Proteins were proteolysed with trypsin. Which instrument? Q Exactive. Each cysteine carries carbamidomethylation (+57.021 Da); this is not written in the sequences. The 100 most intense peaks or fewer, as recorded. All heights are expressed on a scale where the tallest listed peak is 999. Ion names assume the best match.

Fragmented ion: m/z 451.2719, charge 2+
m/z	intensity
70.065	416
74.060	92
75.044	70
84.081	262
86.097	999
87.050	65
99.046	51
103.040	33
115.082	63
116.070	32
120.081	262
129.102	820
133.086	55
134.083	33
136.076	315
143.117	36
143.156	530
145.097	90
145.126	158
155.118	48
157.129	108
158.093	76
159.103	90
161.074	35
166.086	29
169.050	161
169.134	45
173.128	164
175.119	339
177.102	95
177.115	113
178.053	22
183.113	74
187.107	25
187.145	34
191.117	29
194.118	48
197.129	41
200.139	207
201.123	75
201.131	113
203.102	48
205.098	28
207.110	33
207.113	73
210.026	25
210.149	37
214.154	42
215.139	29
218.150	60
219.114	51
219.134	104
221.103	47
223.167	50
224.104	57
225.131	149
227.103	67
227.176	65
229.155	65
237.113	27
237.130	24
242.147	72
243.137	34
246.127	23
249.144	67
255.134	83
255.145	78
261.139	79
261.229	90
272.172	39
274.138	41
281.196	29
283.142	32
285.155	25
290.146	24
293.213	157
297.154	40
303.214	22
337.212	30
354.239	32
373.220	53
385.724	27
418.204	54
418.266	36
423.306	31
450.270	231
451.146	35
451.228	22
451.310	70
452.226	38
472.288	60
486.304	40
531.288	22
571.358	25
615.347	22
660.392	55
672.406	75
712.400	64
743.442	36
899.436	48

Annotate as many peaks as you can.
y2 +AK = 218.150 | y4 +SL = 418.266 | y6 +EL = 660.392 | b2 +LQ = 242.147 | y1-H2O = 129.102 | y2-H2O = 200.139 | y2-NH3 = 201.123 | y7-H2O²⁺ = 385.724 | a2 = 214.154 | imm(K-NH3) = 84.081 | imm(L/I) = 86.097

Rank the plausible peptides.
LQELSLAK, good